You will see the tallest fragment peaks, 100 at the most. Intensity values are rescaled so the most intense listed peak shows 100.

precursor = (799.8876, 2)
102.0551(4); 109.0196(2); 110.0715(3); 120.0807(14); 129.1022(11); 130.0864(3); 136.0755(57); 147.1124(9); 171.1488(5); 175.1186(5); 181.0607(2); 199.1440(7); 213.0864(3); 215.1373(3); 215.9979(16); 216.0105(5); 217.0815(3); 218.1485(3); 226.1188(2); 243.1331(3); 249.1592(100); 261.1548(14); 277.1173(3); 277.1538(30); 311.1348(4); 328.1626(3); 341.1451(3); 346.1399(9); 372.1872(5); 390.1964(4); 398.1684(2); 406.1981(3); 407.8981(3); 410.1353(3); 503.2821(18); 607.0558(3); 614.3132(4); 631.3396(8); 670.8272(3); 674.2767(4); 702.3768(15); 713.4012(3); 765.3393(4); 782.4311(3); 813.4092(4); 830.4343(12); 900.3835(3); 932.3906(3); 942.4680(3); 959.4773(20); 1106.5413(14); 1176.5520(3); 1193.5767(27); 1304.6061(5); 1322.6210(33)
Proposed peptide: YIESFEQAQLENK
Confidence: 0.99
Modifications: none
Theoretical neutral mass: 1597.7624 Da
Error: -1.1 ppm
Intensity explained: 80%
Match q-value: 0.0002
Neutral mass: 1597.761 Da
Peak assignments: 102.0551 -> imm E, 120.0807 -> imm F, 129.1022 -> y1-H2O, 130.0864 -> y1-NH3, 136.0755 -> imm Y, 147.1124 -> y1, 215.1373 -> internal IE-CO, 217.0815 -> internal ES, 243.1331 -> internal IE, 249.1592 -> a2, 261.1548 -> y2, 277.1173 -> internal FE, 277.1538 -> b2, 328.1626 -> internal QAQ, 372.1872 -> y3-H2O, 390.1964 -> y3, 406.1981 -> b3, 503.2821 -> y4, 614.3132 -> y5-NH3, 631.3396 -> y5, 702.3768 -> y6, 813.4092 -> y7-NH3, 830.4343 -> y7, 959.4773 -> y8, 1106.5413 -> y9, 1176.5520 -> y10-NH3, 1193.5767 -> y10, 1304.6061 -> y11-H2O, 1322.6210 -> y11

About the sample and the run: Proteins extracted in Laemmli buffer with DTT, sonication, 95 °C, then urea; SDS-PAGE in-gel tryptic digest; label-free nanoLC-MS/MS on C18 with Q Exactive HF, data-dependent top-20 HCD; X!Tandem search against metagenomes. Protein digestion was performed with trypsin.